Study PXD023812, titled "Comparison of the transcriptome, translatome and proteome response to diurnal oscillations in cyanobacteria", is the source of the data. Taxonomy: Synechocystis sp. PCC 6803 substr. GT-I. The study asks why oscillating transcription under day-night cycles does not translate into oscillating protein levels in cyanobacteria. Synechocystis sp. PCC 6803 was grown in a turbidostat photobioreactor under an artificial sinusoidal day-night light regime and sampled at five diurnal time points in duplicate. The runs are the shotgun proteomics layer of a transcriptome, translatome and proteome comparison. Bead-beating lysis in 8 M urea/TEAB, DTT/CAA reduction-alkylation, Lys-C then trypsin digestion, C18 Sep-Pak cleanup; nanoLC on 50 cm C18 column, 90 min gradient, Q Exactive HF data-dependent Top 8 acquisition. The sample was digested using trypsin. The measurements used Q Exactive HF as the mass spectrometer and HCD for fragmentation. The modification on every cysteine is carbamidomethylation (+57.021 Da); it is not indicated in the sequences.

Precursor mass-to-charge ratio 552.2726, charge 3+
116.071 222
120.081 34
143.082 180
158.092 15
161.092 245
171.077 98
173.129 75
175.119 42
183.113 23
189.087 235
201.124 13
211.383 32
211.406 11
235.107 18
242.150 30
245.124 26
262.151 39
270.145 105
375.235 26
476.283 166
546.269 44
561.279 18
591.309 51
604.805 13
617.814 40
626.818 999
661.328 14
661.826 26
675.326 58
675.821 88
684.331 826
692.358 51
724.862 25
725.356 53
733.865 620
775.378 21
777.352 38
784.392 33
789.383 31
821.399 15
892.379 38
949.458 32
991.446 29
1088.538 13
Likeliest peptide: STVN(+0.98)FRQETDTISR
Confidence: confident, 99%
Modifications: deamidation on N4
Calculated mass: 1653.7958 Da
Precursor mass error: +0.1 ppm
Explained intensity: 86%
Backbone bonds with an ion: 12 of 13
From protein: Slr1855 protein (slr1855, P73606)
Location: 147-160
Organism: Synechocystis sp.
Observed mass: 1653.796 Da
Peak labels: 120.081 -> imm. F | 158.092 -> y1-NH3 | 161.092 -> a2 | 171.077 -> b2-H2O | 173.129 -> internal TV-CO | 175.119 -> y1 | 183.113 -> internal TV-H2O | 189.087 -> b2 | 201.124 -> internal TV | 245.124 -> y2-NH3 | 262.151 -> y2 | 270.145 -> b3-H2O | 375.235 -> y3 | 476.283 -> y4 | 546.269 -> prec-H2O+++ | 561.279 -> internal FRQE | 591.309 -> y5 | 617.814 -> y10-H2O++ | 626.818 -> y10++ | 675.326 -> y6-NH3 | 675.821 -> y11-NH3++ | 684.331 -> y11++ | 692.358 -> y6 | 724.862 -> y12-H2O++ | 725.356 -> y12-NH3++ | 733.865 -> y12++ | 775.378 -> y13-H2O++ | 784.392 -> y13++ | 821.399 -> y7 | 949.458 -> y8 | 1088.538 -> y9-NH3